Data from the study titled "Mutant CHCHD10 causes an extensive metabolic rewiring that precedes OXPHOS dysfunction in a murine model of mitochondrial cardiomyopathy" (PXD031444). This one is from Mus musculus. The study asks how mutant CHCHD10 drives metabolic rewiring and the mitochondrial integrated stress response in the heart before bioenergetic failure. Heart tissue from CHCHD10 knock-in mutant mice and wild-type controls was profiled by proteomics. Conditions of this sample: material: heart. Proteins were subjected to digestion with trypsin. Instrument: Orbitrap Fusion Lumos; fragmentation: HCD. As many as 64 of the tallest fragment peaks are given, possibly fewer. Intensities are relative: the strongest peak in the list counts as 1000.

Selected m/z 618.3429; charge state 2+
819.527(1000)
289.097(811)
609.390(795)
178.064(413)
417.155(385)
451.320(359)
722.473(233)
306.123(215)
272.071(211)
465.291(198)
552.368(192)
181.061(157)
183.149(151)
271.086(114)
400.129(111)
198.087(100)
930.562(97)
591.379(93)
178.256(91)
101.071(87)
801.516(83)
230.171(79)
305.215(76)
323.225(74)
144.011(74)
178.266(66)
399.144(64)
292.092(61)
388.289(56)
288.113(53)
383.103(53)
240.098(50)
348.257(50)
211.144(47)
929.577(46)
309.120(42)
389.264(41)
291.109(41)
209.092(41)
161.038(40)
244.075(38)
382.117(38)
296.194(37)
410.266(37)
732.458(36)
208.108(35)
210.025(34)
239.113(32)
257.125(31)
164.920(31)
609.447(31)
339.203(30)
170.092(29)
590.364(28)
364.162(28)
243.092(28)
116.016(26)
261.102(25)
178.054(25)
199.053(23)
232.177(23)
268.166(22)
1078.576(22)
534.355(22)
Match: C(+57.02)QQPIGTK(+304.21)
Match confidence: confident
Calculated monoisotopic mass: 1234.6664 Da
Intensity explained: 69%
Bonds covered: 6 of 7
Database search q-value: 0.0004
Protein's organism: Mus musculus
Neutral mass: 1234.671 Da
Annotation:
451.320 → y1
552.368 → y2
609.390 → y3
722.473 → y4
819.527 → y5
410.266 → y5++
289.097 → b2
417.155 → b3
534.355 → y2-H2O
591.379 → y3-H2O
801.516 → y5-H2O
929.577 → y6-H2O
930.562 → y6-NH3
465.291 → y6-H2O++
271.086 → b2-H2O
272.071 → b2-NH3
399.144 → b3-H2O
400.129 → b3-NH3
261.102 → a2
183.149 → internal PI-CO
211.144 → internal PI
257.125 → internal QQ
268.166 → internal PIG
339.203 → internal QPI
101.071 → imm. Q
305.215 → tag ion